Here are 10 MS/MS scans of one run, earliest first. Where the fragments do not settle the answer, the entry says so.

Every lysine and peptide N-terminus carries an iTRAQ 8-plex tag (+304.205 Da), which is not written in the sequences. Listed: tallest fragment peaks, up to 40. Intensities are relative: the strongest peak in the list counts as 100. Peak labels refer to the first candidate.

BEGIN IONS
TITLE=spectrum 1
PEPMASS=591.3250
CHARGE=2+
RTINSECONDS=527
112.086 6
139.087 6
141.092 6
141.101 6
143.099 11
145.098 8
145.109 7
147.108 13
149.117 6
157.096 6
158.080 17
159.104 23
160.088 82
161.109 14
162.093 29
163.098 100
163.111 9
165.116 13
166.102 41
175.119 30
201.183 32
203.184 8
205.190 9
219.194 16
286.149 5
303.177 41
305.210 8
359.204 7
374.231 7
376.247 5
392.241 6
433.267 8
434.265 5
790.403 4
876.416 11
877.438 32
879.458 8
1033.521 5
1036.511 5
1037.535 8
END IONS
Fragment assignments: y1 +R at 175.119, y2 +Q at 303.177, y7 at 790.403, b1 +S at 392.241, b6 at 879.458, y2-17 at 286.149, imm(R-17) at 112.086, cleaved tag at 305.210
Peptide: SSSLAEQR, probable

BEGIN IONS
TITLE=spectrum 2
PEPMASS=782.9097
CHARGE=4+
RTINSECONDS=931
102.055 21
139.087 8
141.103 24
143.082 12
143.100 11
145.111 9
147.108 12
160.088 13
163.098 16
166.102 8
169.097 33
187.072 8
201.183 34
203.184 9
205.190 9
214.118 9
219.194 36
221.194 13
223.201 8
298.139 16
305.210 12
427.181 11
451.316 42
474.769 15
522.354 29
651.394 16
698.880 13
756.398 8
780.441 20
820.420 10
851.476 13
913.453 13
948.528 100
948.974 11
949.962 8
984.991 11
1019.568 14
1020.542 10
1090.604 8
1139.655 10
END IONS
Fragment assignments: y1 +K at 451.316, y2 +A at 522.354, y3 +E at 651.394, y4 +E at 780.441, y5 +A at 851.476, y6 +P at 948.528, y6^2 at 474.769, y7 +A at 1019.568, y8 +A at 1090.604, b5 at 1139.655, b8^2 +GAE at 698.880, b10^2 +NE at 820.420, b12^2 +EG at 913.453, b13^2 +A at 948.974, int. AP-28 at 141.103, int. AA at 143.082, int. AP at 169.097, int. EG at 187.072, int. AAA at 214.118, int. PAE at 298.139, int. PAEE at 427.181, imm(E) at 102.055, cleaved tag at 305.210
Peptide: KETGDGAENEEGAAAAAPAEEAK, secure

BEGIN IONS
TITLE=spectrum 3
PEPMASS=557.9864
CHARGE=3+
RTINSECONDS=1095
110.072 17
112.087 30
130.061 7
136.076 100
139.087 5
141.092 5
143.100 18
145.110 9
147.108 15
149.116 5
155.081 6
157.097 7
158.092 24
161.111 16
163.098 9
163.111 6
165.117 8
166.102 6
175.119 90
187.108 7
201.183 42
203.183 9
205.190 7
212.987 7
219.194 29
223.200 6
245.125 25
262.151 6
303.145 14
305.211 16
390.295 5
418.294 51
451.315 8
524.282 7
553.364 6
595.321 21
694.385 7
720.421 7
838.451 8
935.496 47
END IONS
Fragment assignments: y1 +R at 175.119, y2 +S at 262.151, y4 +YV at 524.282, y5 +A at 595.321, y6 +V at 694.385, y8 +GS at 838.451, y9 +P at 935.496, b1 +L at 418.294, y1-17 at 158.092, y2-17 at 245.125, b3-17 at 720.421, a1 at 390.295, a2 at 553.364, int. PG at 155.081, int. SV at 187.108, imm(R-17) at 112.087, imm(Y) at 136.076, cleaved tag at 305.211
Peptide: LYRPGSVAYVSR, secure

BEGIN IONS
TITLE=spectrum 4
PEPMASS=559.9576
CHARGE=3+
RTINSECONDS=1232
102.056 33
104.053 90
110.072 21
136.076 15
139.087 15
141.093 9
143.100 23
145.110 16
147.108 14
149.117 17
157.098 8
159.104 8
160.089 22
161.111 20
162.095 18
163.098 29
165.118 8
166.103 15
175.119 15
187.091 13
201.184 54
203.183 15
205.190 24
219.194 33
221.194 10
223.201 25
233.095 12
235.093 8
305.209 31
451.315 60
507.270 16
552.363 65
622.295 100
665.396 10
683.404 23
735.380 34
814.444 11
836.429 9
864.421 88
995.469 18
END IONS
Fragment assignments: y1 +K at 451.315, y2 +T at 552.363, y3 +M at 683.404, y4 +M at 814.444, b2 +SD at 507.270, b3 +D at 622.295, b4 +I at 735.380, b5 +E at 864.421, b6 +M at 995.469, y3-18 at 665.396, a5 at 836.429, int. MT at 233.095, imm(E) at 102.056, imm(M) at 104.053, cleaved tag at 305.209
Peptide: SDDIEMMTK, secure

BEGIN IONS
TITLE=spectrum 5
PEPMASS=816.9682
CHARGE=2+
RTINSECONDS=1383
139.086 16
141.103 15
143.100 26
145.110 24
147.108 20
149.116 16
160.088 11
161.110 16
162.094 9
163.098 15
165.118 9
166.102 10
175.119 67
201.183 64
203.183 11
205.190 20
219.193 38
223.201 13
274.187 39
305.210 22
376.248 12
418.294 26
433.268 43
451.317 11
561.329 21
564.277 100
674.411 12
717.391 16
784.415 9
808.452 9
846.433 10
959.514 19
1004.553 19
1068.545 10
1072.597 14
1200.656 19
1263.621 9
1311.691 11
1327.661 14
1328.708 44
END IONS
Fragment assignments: y1 +R at 175.119, y2 +V at 274.187, y6 at 717.391, y7 +E at 846.433, y8 +L at 959.514, y9 +I at 1072.597, y10 +Q at 1200.656, b1 +Q at 433.268, b2 +Q at 561.329, b3 +I at 674.411, precursor-17^2 at 808.452, cleaved tag at 305.210
Peptide: QQILESQVEVR, probable

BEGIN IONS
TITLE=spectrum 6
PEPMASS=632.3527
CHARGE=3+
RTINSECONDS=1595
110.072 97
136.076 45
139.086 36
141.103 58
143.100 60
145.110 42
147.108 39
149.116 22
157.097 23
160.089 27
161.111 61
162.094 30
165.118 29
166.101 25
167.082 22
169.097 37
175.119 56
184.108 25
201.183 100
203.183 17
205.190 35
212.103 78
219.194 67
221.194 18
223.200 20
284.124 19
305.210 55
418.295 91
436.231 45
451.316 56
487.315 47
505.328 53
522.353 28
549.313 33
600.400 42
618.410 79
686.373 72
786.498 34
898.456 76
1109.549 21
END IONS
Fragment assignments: y1 +R at 175.119, y4 +GGF at 436.231, y5 +I at 549.313, y6 +H at 686.373, y8 +PD at 898.456, y10 +PN at 1109.549, b1 +I at 418.295, b2 +S at 505.328, b3 +L at 618.410, b5 +PA at 786.498, b2-18 at 487.315, b3-18 at 600.400, int. PA-28 at 141.103, int. PA at 169.097, int. PN-28 at 184.108, int. PN at 212.103, imm(H) at 110.072, cleaved tag at 305.210
Peptide: ISLPAPNPDHIGGFR, secure

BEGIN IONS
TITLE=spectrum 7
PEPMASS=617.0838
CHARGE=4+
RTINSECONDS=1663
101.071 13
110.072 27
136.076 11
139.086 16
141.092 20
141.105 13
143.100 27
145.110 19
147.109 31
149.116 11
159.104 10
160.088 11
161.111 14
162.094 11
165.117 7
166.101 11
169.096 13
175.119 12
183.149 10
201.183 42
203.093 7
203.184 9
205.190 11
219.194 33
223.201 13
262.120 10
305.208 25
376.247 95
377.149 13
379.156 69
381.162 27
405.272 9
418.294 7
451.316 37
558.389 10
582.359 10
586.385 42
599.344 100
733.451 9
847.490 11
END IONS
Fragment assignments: y1 +K at 451.316, y2 +M at 582.359, b1 +A at 376.247, b3 +PI at 586.385, b4 +F at 733.451, b5 +N at 847.490, a3 at 558.389, imm(H) at 110.072, cleaved tag at 305.208
Peptide: APIFNPAVGVHEAEM[+15.9949]MK, favoured; APIFNPAVGVHEAEMM[+15.9949]K, outside chance

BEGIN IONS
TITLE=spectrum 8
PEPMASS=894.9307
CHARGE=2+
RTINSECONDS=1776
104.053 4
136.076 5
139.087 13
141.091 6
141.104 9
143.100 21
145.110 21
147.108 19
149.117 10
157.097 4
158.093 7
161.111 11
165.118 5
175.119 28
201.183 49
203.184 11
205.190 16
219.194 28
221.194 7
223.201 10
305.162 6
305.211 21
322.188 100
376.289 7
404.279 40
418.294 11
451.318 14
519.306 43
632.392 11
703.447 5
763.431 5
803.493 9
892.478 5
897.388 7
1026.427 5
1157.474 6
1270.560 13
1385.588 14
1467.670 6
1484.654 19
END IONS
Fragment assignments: y1 +R at 175.119, y2 +F at 322.188, y7 at 897.388, y8 +E at 1026.427, y9 +M at 1157.474, y10 +L at 1270.560, y11 +D at 1385.588, b1 +V at 404.279, b2 +D at 519.306, b3 +L at 632.392, b4 +M at 763.431, b5 +E at 892.478, b10 at 1467.670, y1-17 at 158.093, y2-17 at 305.162, a1 at 376.289, imm(M) at 104.053, cleaved tag at 305.211
Peptide: VDLMENQSMDFR, secure

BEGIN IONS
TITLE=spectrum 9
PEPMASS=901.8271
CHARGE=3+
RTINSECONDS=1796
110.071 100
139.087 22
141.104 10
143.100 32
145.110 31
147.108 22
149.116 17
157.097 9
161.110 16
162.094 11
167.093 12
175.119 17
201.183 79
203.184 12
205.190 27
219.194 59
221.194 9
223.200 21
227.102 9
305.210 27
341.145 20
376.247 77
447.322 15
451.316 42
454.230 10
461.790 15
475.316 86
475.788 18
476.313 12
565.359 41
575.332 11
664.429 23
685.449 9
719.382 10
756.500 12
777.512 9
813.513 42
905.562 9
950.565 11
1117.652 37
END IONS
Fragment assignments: y1 +K at 451.316, y2 +N at 565.359, y3 +V at 664.429, y4 +L at 777.512, y5 +Q at 905.562, y7 +PD at 1117.652, b1 +A at 376.247, b2 +V at 475.316, b4 +PL at 685.449, b5 +A at 756.500, b6 +G at 813.513, b7 +H at 950.565, b7^2 at 475.788, b12-18^2 at 719.382, a2 at 447.322, int. VG at 157.097, int. PDQ at 341.145, int. PDQL at 454.230, int. PLAGHV at 575.332, imm(H) at 110.071, cleaved tag at 305.210
Peptide: AVPLAGHVGFDSMPDQLVNK, secure

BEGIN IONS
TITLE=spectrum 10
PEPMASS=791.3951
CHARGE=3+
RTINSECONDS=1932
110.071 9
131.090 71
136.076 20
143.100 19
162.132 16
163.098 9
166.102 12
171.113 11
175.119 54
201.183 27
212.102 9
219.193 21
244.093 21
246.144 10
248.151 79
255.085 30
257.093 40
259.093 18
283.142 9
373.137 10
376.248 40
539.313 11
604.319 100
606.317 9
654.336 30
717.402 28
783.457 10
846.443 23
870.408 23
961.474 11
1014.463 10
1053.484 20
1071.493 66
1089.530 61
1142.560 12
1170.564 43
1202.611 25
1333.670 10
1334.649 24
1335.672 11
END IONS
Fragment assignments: y1 +R at 175.119, y5 at 604.319, y6 +L at 717.402, y7 +E at 846.443, y8 +D at 961.474, y10 +GA at 1089.530, y11 +I at 1202.611, b1 +A at 376.248, b2 +Y at 539.313, b3 +D at 654.336, b5 +TD at 870.408, b7 +GS at 1014.463, b8 +G at 1071.493, b9 +V at 1170.564, b8-18 at 1053.484, a9 at 1142.560, int. IG at 171.113, int. PN at 212.102, int. GAD at 244.093, int. PNA at 283.142, int. GADE at 373.137, imm(Y) at 136.076
Peptide: AYDTDGSGVIGADELPNAFR, secure

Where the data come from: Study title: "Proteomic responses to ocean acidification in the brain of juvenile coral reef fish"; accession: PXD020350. Taxonomy: Acanthochromis polyacanthus. Whole brain proteins from AllPrep flow-through, acetone precipitated, urea lysis, trypsin digestion, Sep-Pak desalting, iTRAQ 8-plex labelling of pooled samples, SCX fractionation into 15 fractions, nanoLC-MS/MS on Q Exactive HF, positive mode, top-10 HCD, three technical replicates. The sample: material: whole brain; time: juvenile, 5 weeks old; extract: protein, tryptic peptides, SCX fractionated; mixed channels: control and elevated CO2 (short-term, long-term, inter-generational) for sensitive and tolerant parental phenotypes. Digestion protease: trypsin. Instrument | Q Exactive HF.